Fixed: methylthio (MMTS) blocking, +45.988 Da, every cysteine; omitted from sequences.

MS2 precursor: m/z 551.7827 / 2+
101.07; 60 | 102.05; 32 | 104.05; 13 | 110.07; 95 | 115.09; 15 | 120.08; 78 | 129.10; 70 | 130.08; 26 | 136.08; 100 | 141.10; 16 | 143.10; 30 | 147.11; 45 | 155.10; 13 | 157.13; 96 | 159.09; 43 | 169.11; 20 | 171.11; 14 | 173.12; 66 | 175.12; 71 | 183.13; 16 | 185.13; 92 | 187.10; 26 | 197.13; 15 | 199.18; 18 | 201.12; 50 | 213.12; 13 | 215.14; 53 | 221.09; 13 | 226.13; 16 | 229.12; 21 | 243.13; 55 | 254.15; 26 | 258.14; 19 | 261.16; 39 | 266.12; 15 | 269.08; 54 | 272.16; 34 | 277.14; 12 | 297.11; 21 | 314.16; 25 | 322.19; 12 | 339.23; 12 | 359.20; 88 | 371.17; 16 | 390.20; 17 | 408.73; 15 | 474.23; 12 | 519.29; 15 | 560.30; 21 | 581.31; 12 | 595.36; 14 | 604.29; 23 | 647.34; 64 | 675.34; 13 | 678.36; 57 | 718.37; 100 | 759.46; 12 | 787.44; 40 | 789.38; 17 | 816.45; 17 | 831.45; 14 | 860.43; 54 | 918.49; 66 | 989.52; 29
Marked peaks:
- 175.12: y1 +R
- 359.20: y3 +PS
- 474.23: y4 +D
- 718.37: y6 +LM
- 789.38: y7 +A
- 860.43: y8 +A
- 243.13: b2 +LE
- 215.14: a2
- 104.05: immonium M
Interpretation: LEAALMDPSR 0.99
Formula: C46H79N13O16S | Calculated mass: 1101.5488 Da | Mass error: +1.8 ppm | Bond coverage: 6 of 9 | Source protein: Protein RRP5 homolog (PDCD11, A0A8V0ZNQ3) | Organism: Gallus gallus | Neutral mass: 1101.551 Da
Probably co-isolated: IASLASGLEGGK, 2+, precursor 551.81. Ions: b2 185.13, y3 261.16, y4 390.20, y6 560.30, y7 647.34, y9 831.45, y10 918.49

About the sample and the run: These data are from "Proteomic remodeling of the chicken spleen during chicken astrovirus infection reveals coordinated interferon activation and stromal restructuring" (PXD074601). The sample was prepared from Gallus gallus. Conditions of this sample: strain: specific-pathogen-free White Leghorn; material: spleen; time: 4 days post-infection. Peptides were produced with trypsin as the protease. The spectra were recorded on Q Exactive.